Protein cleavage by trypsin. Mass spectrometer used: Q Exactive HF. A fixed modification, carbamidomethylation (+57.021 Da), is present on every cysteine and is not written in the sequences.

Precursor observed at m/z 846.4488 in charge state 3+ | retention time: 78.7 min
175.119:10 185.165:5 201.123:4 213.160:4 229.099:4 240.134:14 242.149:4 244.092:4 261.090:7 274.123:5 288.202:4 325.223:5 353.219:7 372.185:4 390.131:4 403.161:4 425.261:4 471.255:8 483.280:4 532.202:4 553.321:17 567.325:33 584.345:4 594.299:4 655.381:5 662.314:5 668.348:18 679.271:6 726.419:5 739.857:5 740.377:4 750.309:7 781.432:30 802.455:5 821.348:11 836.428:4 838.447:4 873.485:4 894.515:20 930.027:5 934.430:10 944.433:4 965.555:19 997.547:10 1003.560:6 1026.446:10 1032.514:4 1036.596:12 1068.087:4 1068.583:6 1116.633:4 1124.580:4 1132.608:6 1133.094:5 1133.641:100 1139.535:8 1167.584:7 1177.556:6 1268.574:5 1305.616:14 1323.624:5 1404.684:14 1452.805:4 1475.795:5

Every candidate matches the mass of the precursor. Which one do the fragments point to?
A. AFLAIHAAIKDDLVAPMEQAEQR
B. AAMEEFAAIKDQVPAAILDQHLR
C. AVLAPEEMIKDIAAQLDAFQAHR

B, namely AAMEEFAAIKDQVPAAILDQHLR.

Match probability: 0.90
Peaks accounted for: y10 = 1133.641 | y10++ = 567.325 | y6 = 781.432 | y7 = 894.515 | y8 = 965.555 | y5 = 668.348 | y4 = 553.321 | b12 = 1305.616 | b13 = 1404.684 | internal-PAA = 240.134 | y9 = 1036.596 | b8 = 821.348 | y1 = 175.119 | b9 = 934.430 | internal-KDQV = 471.255 | b7 = 750.309 | internal-PAAI = 353.219 | internal-ME = 261.090 | b11 = 1177.556 | b6 = 679.271 | y18++ = 1003.560 | y20++ = 1132.608 | y19++ isotope = 1068.583 | b3 = 274.123 | y14++ = 802.455 | y13 = 1475.795 | y17++ = 930.027 | internal-DQ = 244.092 | y2 = 288.202 | b4 = 403.161 | b5 = 532.202 | y3 = 425.261 | internal-KDQ = 372.185 | y8++ = 483.280 | internal-MEE = 390.131 | y19++ = 1068.087